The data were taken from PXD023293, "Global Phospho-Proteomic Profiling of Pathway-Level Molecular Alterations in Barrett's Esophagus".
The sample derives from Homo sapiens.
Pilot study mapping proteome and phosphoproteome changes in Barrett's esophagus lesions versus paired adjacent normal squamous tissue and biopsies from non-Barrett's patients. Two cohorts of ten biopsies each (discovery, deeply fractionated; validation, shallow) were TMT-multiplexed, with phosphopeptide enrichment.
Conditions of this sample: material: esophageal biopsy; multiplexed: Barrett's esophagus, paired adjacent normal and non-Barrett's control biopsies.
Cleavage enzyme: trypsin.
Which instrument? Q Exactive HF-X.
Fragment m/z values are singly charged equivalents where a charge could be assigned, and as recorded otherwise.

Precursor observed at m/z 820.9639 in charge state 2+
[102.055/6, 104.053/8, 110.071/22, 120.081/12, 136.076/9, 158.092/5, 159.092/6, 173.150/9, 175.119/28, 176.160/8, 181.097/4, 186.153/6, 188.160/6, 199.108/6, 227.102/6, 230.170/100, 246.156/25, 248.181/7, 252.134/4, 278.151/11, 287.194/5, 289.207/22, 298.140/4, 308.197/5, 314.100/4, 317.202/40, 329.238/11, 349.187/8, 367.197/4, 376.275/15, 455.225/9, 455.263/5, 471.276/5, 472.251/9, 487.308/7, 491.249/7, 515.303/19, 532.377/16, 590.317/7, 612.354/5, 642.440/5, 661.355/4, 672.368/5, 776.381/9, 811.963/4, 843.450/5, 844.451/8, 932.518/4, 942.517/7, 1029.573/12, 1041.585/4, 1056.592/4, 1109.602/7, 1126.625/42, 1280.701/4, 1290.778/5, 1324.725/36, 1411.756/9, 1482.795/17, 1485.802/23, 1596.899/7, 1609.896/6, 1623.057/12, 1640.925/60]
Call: [+229.1629]-SPTPPLFSLPEAR
Conf.: secure
Mods: a TMT 6/10/11-plex tag on the N-terminus
Chemical formula: C73[13C]4H122N17[15N]O21
Calculated monoisotopic mass: 1639.9136 Da
Explained intensity: 60%
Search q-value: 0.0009
Species: Homo sapiens
Measured neutral mass: 1639.913 Da
Stretches of unproven order: P2-T3, L6-F7, P10-E11
Fragment assignments:
175.119 y1
246.156 y2
472.251 y4
672.368 y6
932.518 y8
1029.573 y9
1126.625 y10
1324.725 y12
317.202 b1
515.303 b3
612.354 b4
1056.592 b8
158.092 y1-NH3
455.225 y4-NH3
1109.602 y10-NH3
289.207 a1
487.308 a3
811.963 p-H2O(2+)
1640.925 p
298.140 int PEA
308.197 int PPL
455.263 int PPLF
102.055 imm E
120.081 imm F
230.170 tag ion